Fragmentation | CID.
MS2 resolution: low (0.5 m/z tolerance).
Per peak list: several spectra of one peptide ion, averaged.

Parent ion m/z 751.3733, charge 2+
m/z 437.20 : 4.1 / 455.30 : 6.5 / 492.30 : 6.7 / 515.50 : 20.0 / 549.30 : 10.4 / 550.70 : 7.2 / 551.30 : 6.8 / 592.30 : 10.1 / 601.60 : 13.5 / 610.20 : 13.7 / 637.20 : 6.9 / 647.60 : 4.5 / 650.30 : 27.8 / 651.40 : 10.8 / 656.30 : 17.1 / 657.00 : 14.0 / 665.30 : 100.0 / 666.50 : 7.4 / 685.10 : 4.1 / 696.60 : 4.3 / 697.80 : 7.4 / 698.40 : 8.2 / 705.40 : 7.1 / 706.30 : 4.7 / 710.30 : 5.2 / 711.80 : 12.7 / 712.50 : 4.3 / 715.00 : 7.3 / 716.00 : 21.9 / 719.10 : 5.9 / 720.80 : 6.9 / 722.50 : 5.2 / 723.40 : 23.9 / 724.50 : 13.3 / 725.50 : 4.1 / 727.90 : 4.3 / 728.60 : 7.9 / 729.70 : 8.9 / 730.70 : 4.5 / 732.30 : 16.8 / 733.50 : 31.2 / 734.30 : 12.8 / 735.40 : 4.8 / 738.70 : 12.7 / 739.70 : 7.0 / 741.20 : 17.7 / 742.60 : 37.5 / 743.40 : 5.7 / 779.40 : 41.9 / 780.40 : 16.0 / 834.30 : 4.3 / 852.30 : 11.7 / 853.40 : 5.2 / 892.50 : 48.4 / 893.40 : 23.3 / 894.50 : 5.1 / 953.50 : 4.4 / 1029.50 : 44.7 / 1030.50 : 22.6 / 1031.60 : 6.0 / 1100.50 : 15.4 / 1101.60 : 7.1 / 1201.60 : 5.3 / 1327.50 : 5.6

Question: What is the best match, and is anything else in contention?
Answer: GDGATAHLETGGFIR
Estimated confidence: high

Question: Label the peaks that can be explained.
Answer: y4 = 492.30, y9 2+ = 515.50, y5 = 549.30, y10 2+ = 550.70, b7-H2O or y11-H2O 2+ = 592.30, y11 2+ = 601.60, b7 = 610.20, y6 = 650.30, y6 iso1 = 651.40, y13-H2O 2+ = 656.30, y13 2+ = 665.30, b8-H2O = 705.40, prec-H2O 2+ = 742.60, y7 = 779.40, y7 iso1 = 780.40, b9-H2O = 834.30, b9 = 852.30, b9 iso1 = 853.40, y8 = 892.50, y8 iso1 = 893.40, b10 = 953.50, y9 = 1029.50, y9 iso1 = 1030.50, y10 = 1100.50, y10 iso1 = 1101.60, y11 = 1201.60, b14 = 1327.50

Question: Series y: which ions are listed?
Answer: y4, y5, y6, y7, y8, y9, y10, y11 and y13.

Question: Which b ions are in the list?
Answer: b7, b9, b10 and b14.